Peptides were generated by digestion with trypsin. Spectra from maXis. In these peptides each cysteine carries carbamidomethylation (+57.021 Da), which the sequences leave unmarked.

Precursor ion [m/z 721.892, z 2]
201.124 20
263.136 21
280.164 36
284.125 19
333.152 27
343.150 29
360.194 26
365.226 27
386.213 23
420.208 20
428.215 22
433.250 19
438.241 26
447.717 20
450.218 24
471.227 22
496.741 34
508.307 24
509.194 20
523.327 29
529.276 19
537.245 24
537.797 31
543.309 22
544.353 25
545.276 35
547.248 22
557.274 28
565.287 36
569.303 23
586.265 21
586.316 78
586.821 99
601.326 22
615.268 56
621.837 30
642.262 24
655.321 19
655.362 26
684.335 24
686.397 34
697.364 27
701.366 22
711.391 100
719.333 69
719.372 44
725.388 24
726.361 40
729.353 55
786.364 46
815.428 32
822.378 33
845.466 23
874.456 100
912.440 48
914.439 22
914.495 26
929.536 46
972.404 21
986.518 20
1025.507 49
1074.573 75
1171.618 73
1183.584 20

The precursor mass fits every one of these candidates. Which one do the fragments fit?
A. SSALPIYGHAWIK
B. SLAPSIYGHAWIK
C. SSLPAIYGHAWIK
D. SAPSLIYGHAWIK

Result: B, SLAPSIYGHAWIK.

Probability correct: 0.99
Peak identities:
| m/z | ion |
|---|---|
| 711.391 | y6 |
| 874.456 | y7 |
| 1074.573 | y9 |
| 537.797 | y9++ |
| 1171.618 | y10 |
| 586.316 | y10++ |
| 621.837 | y11++ |
| 201.124 | b2 |
| 1183.584 | b11 |
| 529.276 | y9-NH3++ |
| 438.241 | b5-H2O |
| 655.321 | internal PSIYGH |
| 586.821 | y10++ isotope |